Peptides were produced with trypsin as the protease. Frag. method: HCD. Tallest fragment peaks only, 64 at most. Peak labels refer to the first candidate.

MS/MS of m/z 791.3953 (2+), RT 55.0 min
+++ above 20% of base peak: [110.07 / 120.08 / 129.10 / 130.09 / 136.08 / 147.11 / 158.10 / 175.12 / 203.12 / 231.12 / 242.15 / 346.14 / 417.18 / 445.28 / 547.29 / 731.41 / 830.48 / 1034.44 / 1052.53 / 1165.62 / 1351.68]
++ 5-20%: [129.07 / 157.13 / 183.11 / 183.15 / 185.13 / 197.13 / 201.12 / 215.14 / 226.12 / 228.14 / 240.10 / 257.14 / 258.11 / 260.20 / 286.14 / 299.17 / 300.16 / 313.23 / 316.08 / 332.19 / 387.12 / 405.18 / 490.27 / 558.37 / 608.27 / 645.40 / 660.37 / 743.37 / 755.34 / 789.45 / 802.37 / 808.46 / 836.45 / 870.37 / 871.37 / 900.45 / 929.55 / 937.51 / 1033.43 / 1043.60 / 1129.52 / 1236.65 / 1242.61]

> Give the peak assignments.
y1 147.11, y2 260.20, y4 445.28, y5 558.37, y6 645.40, y7 808.46, y8 937.51, y9 1052.53, y10 1165.62, y11 1236.65, y12 1351.68, b2 231.12, b3 346.14, b4 417.18, y1-18 129.10, y1-17 130.09, a2 203.12, internal VDA 286.14, internal IGQ 299.17, internal DAI 300.16, Imm-Y 136.08

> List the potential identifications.
MVDAIDEYSIGQLK, confident, 99%

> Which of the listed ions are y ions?
y1, y2, y4, y5, y6, y7, y8, y9, y10, y11 and y12.

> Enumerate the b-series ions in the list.
b2, b3 and b4.

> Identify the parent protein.
Heat shock protein 90 (LOC100125696, F4Y594), residues 494 to 507; the same sequence is also encoded elsewhere (other genes: 8).

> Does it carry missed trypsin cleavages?
Missed sites: 0.